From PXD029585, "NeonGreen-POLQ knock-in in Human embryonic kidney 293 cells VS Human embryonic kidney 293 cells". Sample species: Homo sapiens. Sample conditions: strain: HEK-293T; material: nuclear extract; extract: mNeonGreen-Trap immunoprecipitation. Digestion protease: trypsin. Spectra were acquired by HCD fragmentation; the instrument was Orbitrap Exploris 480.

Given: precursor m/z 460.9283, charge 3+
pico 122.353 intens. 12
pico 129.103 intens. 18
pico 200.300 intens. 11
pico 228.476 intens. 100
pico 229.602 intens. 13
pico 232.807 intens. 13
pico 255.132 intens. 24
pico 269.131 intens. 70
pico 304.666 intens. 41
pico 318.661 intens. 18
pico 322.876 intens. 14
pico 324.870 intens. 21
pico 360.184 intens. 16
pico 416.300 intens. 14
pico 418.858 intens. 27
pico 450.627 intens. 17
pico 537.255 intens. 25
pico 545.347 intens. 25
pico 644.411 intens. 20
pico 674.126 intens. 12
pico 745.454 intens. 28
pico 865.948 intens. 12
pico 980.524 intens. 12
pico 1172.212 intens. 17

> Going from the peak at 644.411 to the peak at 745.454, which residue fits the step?
The spacing comes out at 101.043. That corresponds to threonine (T), residue mass 101.048.

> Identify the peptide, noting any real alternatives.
{"HRNEVTVELRK": 0.99}

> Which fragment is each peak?
129.103 (y1-H2O+), 269.131 (b4++), 318.661 (b5++), 360.184 (b6-H2O++), 416.300 (y3+), 537.255 (b4+), 545.347 (y4+), 644.411 (y5+), 745.454 (y6+)

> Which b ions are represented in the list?
b4 and b5.